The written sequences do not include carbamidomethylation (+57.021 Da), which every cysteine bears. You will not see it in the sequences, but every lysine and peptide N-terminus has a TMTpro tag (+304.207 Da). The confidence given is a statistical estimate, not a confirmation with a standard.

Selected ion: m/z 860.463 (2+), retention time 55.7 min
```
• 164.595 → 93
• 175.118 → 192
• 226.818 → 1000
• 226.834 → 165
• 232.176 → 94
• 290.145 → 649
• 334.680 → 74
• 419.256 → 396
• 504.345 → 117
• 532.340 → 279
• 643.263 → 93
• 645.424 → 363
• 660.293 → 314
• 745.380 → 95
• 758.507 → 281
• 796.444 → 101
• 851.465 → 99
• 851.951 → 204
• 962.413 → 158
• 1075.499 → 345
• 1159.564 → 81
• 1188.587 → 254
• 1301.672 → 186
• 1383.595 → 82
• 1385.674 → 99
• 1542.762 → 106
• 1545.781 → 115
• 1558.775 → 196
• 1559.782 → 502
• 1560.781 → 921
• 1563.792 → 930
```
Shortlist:
  NIILSSQPGTDDR | very high
PTMs: only the fixed ones | Calculated mass: 1718.9124 Da | Matched intensity: 45% | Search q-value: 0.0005
Annotation:
290.15: y2
419.26: b1
645.42: b3
1075.50: y10
660.29: y6
758.51: b4
532.34: b2
1188.59: y11
851.95: parent-NH3^2
175.12: y1
1301.67: y12
962.41: y9
504.35: a2
643.26: y6-NH3

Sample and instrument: The proteins were cleaved with trypsin. The mass spectrometer used for acquisition was Orbitrap Fusion Lumos.